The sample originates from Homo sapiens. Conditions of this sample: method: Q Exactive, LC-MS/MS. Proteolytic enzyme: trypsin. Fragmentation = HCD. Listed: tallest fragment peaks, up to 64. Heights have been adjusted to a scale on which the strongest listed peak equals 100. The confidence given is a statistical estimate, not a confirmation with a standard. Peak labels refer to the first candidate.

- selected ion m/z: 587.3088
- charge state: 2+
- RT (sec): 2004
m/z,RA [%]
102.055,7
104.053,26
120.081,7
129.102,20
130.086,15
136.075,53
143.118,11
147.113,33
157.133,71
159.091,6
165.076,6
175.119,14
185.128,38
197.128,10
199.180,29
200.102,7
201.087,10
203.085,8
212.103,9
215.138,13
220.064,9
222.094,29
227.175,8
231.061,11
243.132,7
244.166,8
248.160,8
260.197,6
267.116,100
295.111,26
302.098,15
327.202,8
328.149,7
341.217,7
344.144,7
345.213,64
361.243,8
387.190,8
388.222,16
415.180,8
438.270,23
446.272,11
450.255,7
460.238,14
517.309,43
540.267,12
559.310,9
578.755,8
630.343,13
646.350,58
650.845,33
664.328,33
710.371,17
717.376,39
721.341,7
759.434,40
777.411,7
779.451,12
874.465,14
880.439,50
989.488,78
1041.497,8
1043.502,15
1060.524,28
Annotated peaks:
mz,ion
102.055,imm E
157.133,a2
175.119,y1
185.128,b2
302.098,int. AN[Deamidated]D
344.144,int. N[Deamidated]DI
387.190,a4
415.180,b4
446.272,y4
517.309,y5
646.350,y6
759.434,y7
874.465,y8
989.488,y9
1043.502,y10-NH3
1060.524,y10
Peptide call: LAN[Deamidated]DIEATAVR
How sure: secure, 99%
Elemental formula: C49H84N14O19 | Precursor error: -0.6 ppm | Backbone bonds with an ion: 8 of 10 | Source protein: GDH/6PGL endoplasmic bifunctional protein (H6PD, O95479) | Protein positions: 567-577 | Taxon: Homo sapiens | Measured neutral mass: 1172.603 Da